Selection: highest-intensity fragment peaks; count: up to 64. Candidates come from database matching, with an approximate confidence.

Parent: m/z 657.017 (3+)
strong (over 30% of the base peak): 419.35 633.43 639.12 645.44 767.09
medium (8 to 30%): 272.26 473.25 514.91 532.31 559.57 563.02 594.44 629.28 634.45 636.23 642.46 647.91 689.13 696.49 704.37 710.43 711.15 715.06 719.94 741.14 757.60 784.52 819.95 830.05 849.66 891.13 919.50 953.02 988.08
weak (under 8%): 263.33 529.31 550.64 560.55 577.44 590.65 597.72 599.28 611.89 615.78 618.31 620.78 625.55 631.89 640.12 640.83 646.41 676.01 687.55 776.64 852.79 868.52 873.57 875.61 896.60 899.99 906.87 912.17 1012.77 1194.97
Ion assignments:
272.26  y2
419.35  y3
532.31  y4
704.37  y6
559.57  y10++
640.83  y11++
899.99  y17++
597.72  b12++
849.66  b17++
631.89  y11-H2O++
784.52  y14-H2O++
819.95  y15-H2O++
891.13  y17-H2O++
919.50  y18-H2O++
710.43  b15-H2O++
767.09  b16-H2O++
633.43  y5 or b13++
ID: IGAAASAFYINDAATLFPR (confidence 90%)
Share of listed intensity explained: 43% | Neutral mass: 1968.029 Da | Residues the ladder does not order: I1-G2, A3-F8, I10-D12, A14-T15, P18-R19

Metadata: Sample organism: Oncorhynchus mykiss. Sample details: material: egg; extract: 1% SDS lysate, in-gel trypsin digest. Proteins were subjected to digestion with trypsin. How were the spectra acquired? On LTQ Orbitrap Elite, using CID. Fragment masses are of low resolution, good to about 0.5 m/z.